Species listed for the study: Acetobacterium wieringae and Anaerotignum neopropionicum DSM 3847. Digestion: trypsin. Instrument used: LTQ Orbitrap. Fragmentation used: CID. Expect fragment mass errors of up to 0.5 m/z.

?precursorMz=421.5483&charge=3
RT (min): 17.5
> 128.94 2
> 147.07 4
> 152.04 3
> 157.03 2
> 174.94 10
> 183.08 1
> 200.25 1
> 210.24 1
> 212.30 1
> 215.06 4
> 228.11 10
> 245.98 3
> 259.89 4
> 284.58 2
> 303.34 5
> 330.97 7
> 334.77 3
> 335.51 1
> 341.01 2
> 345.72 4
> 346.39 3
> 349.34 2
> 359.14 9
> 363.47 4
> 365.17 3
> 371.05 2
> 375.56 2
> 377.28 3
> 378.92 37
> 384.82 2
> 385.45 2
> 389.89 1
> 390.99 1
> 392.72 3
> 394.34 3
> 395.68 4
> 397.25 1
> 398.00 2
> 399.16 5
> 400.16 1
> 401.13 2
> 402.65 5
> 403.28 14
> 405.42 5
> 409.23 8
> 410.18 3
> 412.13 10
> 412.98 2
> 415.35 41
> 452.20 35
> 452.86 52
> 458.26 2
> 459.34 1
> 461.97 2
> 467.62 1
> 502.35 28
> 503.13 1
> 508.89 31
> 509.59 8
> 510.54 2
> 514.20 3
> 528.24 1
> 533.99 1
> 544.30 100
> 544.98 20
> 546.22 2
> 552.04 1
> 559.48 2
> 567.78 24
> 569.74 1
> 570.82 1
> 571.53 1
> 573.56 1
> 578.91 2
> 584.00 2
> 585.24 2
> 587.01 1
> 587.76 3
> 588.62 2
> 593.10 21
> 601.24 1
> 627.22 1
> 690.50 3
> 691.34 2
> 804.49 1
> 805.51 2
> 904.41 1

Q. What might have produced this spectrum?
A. GAMVVDC(cam)AGVKR - high, 99%

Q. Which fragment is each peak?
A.
* 452.86 = y8(2+)
* 378.92 = y10(3+)
* 502.35 = y9(2+)
* 567.78 = y10(2+)
* 544.98 = b11(2+)
* 174.94 = y1
* 359.14 = b4
* 303.34 = y2
* 345.72 = y6(2+)
* 690.50 = y6
* 691.34 = y6 13C

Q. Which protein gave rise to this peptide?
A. Prephenate dehydrogenase (CLNEO_13270, A0A136WFL9, Anaerotignum neopropionicum), residues 84 to 95.

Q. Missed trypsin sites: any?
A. It contains 1, located after K11.